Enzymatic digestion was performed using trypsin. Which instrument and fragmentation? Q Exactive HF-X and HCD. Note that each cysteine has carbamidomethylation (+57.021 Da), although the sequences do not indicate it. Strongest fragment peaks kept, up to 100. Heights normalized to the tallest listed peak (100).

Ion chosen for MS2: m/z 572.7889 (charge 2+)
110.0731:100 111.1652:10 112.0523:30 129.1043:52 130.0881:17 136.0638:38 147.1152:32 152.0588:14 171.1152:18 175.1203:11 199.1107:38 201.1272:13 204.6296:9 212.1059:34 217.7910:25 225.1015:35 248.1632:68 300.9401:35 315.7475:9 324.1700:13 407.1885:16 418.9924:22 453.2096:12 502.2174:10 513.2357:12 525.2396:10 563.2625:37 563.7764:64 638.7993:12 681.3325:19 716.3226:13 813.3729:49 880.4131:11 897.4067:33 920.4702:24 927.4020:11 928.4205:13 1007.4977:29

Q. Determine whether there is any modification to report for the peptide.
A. No, none.

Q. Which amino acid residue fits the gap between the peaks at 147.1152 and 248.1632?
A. gap=101.0480; residue=threonine (T); residue mass=101.0477

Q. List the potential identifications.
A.
#1 HSVEEVTDTK (secure)

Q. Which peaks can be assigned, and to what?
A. immonium H = 110.0731, y1-H2O = 129.1043, y1-NH3 = 130.0881, y1 = 147.1152, int. VT = 201.1272, b2 = 225.1015, y2 = 248.1632, b3 = 324.1700, b4 = 453.2096, prec-H2O(2+) = 563.7764, b6 = 681.3325, b8 = 897.4067, y8 = 920.4702, y9 = 1007.4977